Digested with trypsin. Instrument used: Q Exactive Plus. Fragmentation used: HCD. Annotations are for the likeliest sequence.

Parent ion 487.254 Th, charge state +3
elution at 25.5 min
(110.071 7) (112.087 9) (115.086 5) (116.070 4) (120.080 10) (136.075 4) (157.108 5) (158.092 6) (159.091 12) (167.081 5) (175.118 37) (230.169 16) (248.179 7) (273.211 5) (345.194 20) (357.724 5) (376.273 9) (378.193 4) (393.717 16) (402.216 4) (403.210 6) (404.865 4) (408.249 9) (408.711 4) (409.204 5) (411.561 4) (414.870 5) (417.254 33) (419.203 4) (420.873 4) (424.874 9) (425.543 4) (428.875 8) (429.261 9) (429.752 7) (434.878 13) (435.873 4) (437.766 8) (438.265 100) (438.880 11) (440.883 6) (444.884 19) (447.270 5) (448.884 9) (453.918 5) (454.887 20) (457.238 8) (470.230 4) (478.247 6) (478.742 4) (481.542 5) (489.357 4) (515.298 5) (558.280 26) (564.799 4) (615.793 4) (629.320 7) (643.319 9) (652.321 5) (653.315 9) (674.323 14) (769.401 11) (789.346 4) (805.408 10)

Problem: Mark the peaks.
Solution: 112.087: immonium R-NH3, 157.108: y1-H2O, 158.092: y1-NH3, 159.091: immonium W, 175.118: y1, 230.169: tag ion, 345.194: b1, 393.717: b5++, 402.216: b2, 470.230: y4-H2O, 478.247: b6-NH3++, 515.298: b3, 558.280: y9++, 643.319: b9++, 674.323: y5, 769.401: b5-NH3, 789.346: y6

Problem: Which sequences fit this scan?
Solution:
#1 (+229.16)-N(+0.98)GLRDWPSER, 99%